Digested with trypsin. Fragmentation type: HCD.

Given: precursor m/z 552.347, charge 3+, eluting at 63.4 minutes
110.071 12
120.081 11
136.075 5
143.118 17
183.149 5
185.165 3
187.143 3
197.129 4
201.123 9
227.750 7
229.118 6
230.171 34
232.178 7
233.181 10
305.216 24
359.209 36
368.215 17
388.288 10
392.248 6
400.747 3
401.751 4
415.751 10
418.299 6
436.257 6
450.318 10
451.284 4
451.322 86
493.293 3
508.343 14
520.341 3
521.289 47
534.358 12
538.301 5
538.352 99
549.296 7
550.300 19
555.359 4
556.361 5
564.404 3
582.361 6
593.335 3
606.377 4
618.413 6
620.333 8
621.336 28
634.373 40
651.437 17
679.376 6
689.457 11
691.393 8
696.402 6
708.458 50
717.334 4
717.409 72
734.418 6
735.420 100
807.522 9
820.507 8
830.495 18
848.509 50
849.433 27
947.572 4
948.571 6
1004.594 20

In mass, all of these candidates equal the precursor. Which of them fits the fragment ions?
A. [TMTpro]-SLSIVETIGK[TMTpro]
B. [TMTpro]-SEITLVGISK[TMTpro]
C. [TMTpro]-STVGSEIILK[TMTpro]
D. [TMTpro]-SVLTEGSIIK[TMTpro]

B
The matched b and y ions number 3 for A, 12 for B, 4 for C and 3 for D.

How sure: confident, 99%
Labelled peaks: 735.420 b4; 538.352 y2; 451.322 y1; 717.409 b4-18; 708.458 y4; 848.509 b5; 521.289 b2; 634.373 b3; 305.216 intact tag; 1004.594 b7; 830.495 b5-18; 651.437 y3; 807.522 y5; 201.123 internal IS; 820.507 a5; 392.248 b1; 947.572 b6; 606.377 a3; 493.293 a2; 520.341 y2-18